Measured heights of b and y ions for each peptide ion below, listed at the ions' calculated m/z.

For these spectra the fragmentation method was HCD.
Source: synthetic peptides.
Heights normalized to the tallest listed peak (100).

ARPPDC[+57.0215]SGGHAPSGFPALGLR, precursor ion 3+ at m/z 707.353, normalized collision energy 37
175.12=11.0(y1) 228.15=14.9(b2) 288.20=3.2(y2) 313.70=3.9(y6²⁺) 325.20=1.5(b3) 345.22=3.3(y3) 449.70=4.3(b9²⁺) 458.31=2.2(y4) 507.79=3.6(y10²⁺) 518.22=30.2(b10²⁺)
529.35=3.7(y5) 537.28=13.1(b5) 553.74=10.8(b11²⁺) 626.40=42.8(y6) 674.30=2.8(b14²⁺) 697.31=1.9(b6) 747.83=4.3(b15²⁺) 773.47=3.5(y7) 784.34=2.8(b7) 830.49=16.7(y8)
841.36=8.6(b8) 898.38=74.7(b9) 917.52=23.6(y9) 1014.57=100.0(y10) 1035.44=7.1(b10) 1085.61=14.1(y11) 1106.48=7.0(b11)

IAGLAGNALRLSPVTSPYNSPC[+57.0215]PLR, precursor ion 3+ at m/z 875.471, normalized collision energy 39
175.12=52.0(y1) 185.13=54.3(b2) 242.15=100.0(b3) 288.20=9.0(y2) 355.23=6.7(b4) 385.26=20.4(y3) 545.29=5.2(y4) 642.34=36.2(y5) 729.37=18.3(y6) 843.41=29.0(y7)
1006.48=17.9(y8) 1100.07=22.9(y20²⁺) 1103.53=40.7(y9) 1135.59=20.6(y21²⁺) 1137.67=7.2(b12) 1190.56=17.6(y10) 1220.64=11.9(y23²⁺) 1256.16=8.1(y24²⁺) 1291.61=17.6(y11) 1487.73=16.2(y13)

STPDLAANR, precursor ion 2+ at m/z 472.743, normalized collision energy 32
175.12=12.0(y1) 189.09=19.8(b2) 272.66=1.7(y5²⁺) 289.16=4.4(y2) 360.20=26.8(y3) 378.70=73.0(y7²⁺) 429.23=1.9(y8²⁺) 431.24=57.1(y4) 544.32=100.0(y5) 659.35=95.8(y6)
756.40=88.2(y7)

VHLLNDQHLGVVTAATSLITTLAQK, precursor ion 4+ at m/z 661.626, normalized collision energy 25
147.11=5.6(y1) 346.21=11.4(y3) 387.74=4.3(y7²⁺) 459.29=7.3(y4) 523.62=7.9(b15³⁺) 557.31=8.6(b16³⁺) 560.34=22.9(y5) 624.01=9.6(b18³⁺) 661.39=100.0(y6) 663.37=11.5(b12²⁺)
689.72=5.8(y20³⁺) 713.89=5.5(b13²⁺) 749.41=14.5(b14²⁺) 774.47=48.3(y7) 784.93=19.9(b15²⁺) 835.45=11.5(b16²⁺) 878.97=36.5(b17²⁺) 887.56=9.5(y8) 974.59=7.4(y9)

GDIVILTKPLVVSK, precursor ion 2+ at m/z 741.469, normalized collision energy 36
147.11=11.3(y1) 173.06=3.0(b2) 234.14=28.2(y2) 286.14=100.0(b3) 333.21=16.5(y3) 385.21=61.9(b4) 432.28=10.0(y4) 492.83=5.8(y9²⁺) 498.29=16.2(b5) 549.37=7.8(y10²⁺)
598.90=1.8(y11²⁺) 611.38=3.7(b6) 642.42=76.3(y6) 712.42=1.8(b7) 770.51=17.7(y7) 871.56=30.0(y8) 984.65=33.5(y9) 1050.66=2.0(b10) 1097.73=24.2(y10) 1149.72=1.1(b11)
1196.80=5.4(y11)

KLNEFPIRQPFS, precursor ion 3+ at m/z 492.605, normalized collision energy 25
106.05=17.4(y1) 242.19=0.5(b2) 243.14=0.5(b4²⁺) 253.12=2.4(y2) 316.67=2.3(b5²⁺) 350.17=2.5(y3) 365.20=3.8(b6²⁺) 422.74=12.3(y7²⁺) 478.23=0.6(y4) 485.27=24.3(b4)
499.79=4.2(b8²⁺) 563.82=100.0(b9²⁺) 612.35=20.5(b10²⁺) 632.34=19.0(b5) 634.33=8.3(y5) 685.88=41.3(b11²⁺) 729.39=1.3(b6) 747.41=4.4(y6) 844.47=10.9(y7)

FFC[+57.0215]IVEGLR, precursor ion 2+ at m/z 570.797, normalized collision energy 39
175.12=40.8(y1) 288.20=2.1(y2) 295.14=19.8(b2) 345.22=47.1(y3) 423.73=0.5(y7²⁺) 455.17=15.1(b3) 474.27=33.8(y4) 573.34=84.2(y5) 686.42=62.8(y6) 846.45=100.0(y7)
993.52=12.5(y8)

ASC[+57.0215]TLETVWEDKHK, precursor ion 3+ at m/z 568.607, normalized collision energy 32
147.11=23.3(y1) 159.08=36.6(b2) 284.17=35.0(y2) 319.11=3.3(b3) 412.27=15.7(y3) 421.71=17.8(y6²⁺) 521.77=16.6(y8²⁺) 527.29=19.1(y4) 586.29=33.5(y9²⁺) 642.83=46.4(y10²⁺)
656.34=40.8(y5) 693.36=61.7(y11²⁺) 773.37=48.7(y12²⁺) 816.89=17.0(y13²⁺) 842.42=100.0(y6) 941.48=30.3(y7) 1042.53=45.4(y8) 1171.57=24.0(y9) 1284.66=13.1(y10)